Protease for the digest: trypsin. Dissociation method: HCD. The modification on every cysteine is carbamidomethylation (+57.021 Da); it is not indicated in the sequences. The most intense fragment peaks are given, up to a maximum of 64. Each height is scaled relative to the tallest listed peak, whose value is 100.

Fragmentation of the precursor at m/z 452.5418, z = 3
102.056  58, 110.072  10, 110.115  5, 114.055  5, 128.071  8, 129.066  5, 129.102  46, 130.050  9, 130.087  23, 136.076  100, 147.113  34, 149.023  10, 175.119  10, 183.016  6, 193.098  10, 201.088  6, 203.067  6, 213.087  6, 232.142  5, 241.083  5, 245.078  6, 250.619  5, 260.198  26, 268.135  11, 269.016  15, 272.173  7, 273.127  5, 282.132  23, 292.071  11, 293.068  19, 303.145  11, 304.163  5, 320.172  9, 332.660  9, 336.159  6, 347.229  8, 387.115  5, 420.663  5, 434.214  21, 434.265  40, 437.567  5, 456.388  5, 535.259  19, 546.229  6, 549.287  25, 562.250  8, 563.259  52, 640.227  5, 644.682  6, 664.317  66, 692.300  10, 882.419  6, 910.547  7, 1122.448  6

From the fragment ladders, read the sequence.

The precursor, m/z 452.5418 with charge state 3+, has neutral mass 1354.604 Da.

y series, C-terminal end first, starting from the mass of water plus a proton (19.018):
y1 147.113: +128.095 = K
y2 260.198: +113.085 = L/I
y3 347.229: +87.031 = S
y4 434.265: +87.036 = S
y5 549.287: +115.022 = D
y6 664.317: +115.030 = possibly D
The last y ion falls 691.29 short of MH+, which corresponds to an unassigned stretch

b-ion series, N-terminus onward, starting at 1.007 (a proton):
b2 320.172: +319.165 = a mass that would fit R + Y
b3 434.214: +114.042 = N
b4 563.259: +129.045 = E
b5 692.300: +129.041 = E

The steps fix {319.165}NEE{115.030}DSSLK, where a mass stands for residues that they leave open. L is written for L/I.

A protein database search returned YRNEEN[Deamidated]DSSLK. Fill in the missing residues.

319.165: YR, 319.164 by calculation
115.030: N[Deamidated], 115.027 by calculation
Whole peptide: calculated 1354.600 Da, measured 1354.604.

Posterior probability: 99%
Annotation:
  102.056 imm. E
  129.102 y1-H2O
  130.087 y1-NH3
  136.076 imm. Y
  147.113 y1
  203.067 internal-DS
  245.078 internal-EN[Deamidated]
  260.198 y2
  273.127 b4-H2O^2
  282.132 b4^2
  303.145 b2-NH3
  320.172 b2
  332.660 y6^2
  347.229 y3
  434.214 b3
  434.265 y4
  535.259 a4
  546.229 b4-NH3
  549.287 y5
  563.259 b4
  664.317 y6
  692.300 b5